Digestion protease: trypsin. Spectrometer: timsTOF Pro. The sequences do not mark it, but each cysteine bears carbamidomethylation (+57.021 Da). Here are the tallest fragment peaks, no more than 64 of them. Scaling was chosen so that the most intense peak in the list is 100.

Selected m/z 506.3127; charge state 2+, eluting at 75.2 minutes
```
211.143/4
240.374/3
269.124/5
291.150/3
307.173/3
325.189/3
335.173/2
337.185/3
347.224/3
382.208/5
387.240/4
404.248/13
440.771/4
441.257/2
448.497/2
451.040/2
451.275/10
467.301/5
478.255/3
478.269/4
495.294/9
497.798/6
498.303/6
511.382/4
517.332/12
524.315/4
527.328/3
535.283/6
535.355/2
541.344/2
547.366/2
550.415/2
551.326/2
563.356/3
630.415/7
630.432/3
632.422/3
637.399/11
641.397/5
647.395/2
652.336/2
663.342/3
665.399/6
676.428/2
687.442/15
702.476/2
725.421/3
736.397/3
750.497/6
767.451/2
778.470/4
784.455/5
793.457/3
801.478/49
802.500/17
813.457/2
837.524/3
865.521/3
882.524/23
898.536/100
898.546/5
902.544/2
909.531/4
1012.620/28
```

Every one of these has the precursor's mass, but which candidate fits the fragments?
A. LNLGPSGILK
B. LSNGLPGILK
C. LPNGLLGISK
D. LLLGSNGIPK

Best fit: C
Looking at matched b and y ions, we get 4 for A, 2 for B, 14 for C and 2 for D.

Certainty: confident, 99%
Peaks accounted for: b2 211.14, internal PNG 269.12, b3-H2O 307.17, b3 325.19, y3 347.22, b4 382.21, y4 404.25, y9-H2O++ 440.77, y9-NH3++ 441.26, b5-NH3 478.27, b5 495.29, prec-NH3++ 497.80, prec-NH3++ isotope 498.30, y5 517.33, y6 630.42, a7 637.40, b7-H2O 647.40, b7 665.40, y7 687.44, b8 778.47, y8-NH3 784.46, y8 801.48, b9 865.52, y9 898.54